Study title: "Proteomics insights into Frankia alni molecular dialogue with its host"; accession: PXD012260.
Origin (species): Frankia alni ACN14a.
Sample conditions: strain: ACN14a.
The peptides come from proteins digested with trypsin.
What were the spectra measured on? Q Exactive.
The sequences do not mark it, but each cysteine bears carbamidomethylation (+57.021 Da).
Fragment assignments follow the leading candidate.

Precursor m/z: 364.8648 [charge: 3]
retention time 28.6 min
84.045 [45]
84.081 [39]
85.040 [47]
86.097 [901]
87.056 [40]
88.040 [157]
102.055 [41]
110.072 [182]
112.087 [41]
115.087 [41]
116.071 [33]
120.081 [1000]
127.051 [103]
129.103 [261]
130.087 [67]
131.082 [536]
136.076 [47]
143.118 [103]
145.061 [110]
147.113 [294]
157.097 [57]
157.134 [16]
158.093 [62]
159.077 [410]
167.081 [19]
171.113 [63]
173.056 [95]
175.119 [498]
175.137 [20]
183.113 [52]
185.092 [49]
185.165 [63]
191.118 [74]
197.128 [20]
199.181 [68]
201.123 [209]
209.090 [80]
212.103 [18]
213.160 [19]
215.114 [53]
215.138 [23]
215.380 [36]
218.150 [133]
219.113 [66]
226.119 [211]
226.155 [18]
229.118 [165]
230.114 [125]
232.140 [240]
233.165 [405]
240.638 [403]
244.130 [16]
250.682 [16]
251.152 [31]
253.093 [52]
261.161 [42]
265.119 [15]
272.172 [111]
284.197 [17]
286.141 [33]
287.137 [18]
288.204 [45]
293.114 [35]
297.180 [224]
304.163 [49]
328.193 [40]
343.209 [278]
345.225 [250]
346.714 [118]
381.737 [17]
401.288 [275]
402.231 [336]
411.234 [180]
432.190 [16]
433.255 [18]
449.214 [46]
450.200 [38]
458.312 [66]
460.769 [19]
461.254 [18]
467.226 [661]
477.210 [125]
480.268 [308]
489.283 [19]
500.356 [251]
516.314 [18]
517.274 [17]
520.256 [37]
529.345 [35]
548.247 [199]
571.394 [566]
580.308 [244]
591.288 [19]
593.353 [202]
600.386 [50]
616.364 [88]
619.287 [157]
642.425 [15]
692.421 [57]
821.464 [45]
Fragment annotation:
  84.045 immonium E-H2O
  86.097 immonium L/I
  88.040 a1+
  102.055 immonium E
  110.072 immonium H
  112.087 immonium R-NH3
  145.061 a2+
  158.093 y1-NH3+
  173.056 b2+
  175.119 y1+
  240.638 y4++
  244.130 a3+
  272.172 y2+
  286.141 GVE internal
  297.180 y5++
  343.209 y3+
  346.714 y6++
  402.231 y7-H2O++
  411.234 y7++
  460.769 y8++
  480.268 y4+
  489.283 y9++
  593.353 y5+
  692.421 y6+
  821.464 y7+
Peptide matches:
1. DGVEVLHAPR	99%
Modifications: none
Calculated mass: 1091.5724 Da
Precursor mass error: +0.2 ppm
Share of listed intensity explained: 33%
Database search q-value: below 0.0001
Protein's organism: Frankia alni
Stretches of unproven order: none